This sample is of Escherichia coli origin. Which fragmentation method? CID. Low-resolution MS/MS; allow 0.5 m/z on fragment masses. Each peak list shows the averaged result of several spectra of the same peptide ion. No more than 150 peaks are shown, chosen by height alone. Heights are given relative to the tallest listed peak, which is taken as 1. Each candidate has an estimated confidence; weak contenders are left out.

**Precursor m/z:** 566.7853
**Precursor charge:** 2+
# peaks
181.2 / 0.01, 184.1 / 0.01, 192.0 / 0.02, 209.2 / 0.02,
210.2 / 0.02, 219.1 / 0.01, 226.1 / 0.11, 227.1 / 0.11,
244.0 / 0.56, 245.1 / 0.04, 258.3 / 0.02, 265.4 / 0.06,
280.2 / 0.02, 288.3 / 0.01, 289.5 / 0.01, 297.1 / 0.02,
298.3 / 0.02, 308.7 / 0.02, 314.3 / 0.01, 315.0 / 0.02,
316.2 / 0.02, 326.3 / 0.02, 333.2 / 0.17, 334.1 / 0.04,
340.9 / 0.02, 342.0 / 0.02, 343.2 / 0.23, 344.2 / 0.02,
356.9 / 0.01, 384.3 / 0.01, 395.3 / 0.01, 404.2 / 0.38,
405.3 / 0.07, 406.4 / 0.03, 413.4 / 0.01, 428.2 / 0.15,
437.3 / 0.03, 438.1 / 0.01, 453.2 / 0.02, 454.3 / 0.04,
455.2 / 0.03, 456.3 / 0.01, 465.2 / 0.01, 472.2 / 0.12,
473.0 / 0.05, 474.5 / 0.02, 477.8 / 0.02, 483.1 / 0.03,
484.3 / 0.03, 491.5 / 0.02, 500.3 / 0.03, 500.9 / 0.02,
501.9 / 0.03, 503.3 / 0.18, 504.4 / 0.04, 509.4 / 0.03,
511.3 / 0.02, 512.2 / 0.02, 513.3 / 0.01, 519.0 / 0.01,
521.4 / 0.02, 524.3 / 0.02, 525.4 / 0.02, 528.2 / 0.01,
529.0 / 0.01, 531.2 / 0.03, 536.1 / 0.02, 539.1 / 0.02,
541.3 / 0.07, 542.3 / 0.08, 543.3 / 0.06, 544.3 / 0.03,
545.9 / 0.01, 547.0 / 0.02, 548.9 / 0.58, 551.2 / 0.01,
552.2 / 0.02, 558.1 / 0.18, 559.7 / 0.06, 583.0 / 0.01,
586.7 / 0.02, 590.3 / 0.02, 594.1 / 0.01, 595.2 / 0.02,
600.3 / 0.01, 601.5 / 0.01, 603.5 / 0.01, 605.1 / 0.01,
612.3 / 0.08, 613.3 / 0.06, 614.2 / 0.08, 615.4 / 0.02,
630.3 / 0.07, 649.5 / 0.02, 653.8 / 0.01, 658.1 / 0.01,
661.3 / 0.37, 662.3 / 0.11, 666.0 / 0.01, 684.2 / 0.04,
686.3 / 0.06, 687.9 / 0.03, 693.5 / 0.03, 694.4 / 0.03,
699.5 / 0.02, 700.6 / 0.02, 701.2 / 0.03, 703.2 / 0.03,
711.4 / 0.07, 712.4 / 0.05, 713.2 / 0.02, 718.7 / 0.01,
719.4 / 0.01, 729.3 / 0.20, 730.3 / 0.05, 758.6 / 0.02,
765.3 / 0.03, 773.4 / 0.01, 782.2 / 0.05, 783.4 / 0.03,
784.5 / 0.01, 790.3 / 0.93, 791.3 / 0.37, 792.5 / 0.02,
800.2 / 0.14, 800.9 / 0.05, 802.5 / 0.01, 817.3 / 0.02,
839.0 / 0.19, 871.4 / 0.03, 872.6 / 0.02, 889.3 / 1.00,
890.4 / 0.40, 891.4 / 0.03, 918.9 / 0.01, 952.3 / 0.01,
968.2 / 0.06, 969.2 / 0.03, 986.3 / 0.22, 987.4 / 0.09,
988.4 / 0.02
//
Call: DQVESAVAWK - firm
Modifications: none
Elemental formula: C50H77N13O17
Calculated monoisotopic mass: 1131.5560 Da
Backbone bonds with an ion: 7 of 9
Organism: Escherichia coli
Assignments: 226.1 b2-H2O, 244.0 b2, 316.2 y2-NH3, 333.2 y2, 343.2 b3, 404.2 y3, 405.3 y3 iso1, 472.2 b4, 503.3 y4, 504.4 y4 iso1, 541.3 b5-H2O, 542.3 b5-NH3, 612.3 b6-H2O, 630.3 b6, 661.3 y6, 662.3 y6 iso1, 711.4 b7-H2O, 729.3 b7, 730.3 b7 iso1, 790.3 y7, 791.3 y7 iso1, 800.2 b8, 871.4 y8-H2O, 872.6 y8-H2O iso1, 889.3 y8, 890.4 y8 iso1, 986.3 b9, 987.4 b9 iso1